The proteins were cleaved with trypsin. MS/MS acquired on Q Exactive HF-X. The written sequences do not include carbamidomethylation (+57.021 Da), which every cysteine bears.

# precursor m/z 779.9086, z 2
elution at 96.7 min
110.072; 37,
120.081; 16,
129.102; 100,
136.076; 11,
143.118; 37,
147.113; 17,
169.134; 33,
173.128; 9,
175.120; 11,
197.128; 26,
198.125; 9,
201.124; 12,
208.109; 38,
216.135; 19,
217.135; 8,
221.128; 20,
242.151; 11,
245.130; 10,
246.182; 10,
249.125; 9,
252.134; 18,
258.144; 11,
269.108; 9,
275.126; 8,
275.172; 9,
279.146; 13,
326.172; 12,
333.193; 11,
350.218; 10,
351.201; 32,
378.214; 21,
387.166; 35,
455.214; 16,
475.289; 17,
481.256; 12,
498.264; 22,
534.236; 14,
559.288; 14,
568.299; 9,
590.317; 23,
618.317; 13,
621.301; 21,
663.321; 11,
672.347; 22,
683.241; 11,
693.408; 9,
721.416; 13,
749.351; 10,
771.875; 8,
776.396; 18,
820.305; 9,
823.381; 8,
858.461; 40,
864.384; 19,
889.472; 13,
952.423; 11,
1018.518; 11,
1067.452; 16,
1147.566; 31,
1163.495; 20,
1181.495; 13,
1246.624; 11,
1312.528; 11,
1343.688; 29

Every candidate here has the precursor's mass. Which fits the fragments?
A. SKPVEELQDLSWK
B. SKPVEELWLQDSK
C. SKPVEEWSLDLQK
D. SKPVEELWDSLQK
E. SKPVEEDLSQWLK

D, peptide SKPVEELWDSLQK. Counting the matched b and y ions gives 10 for A, 10 for B, 9 for C, 12 for D and 8 for E.

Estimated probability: 99%
Annotated peaks: 147.113 [y1], 275.172 [y2], 475.289 [y4], 590.317 [y5], 776.396 [y6], 889.472 [y7], 1018.518 [y8], 1147.566 [y9], 1246.624 [y10], 1343.688 [y11], 672.347 [y11^2], 216.135 [b2], 129.102 [y1-H2O], 258.144 [y2-NH3], 198.125 [b2-H2O], 326.172 [internal-PVE], 455.214 [internal-PVEE], 568.299 [internal-PVEEL]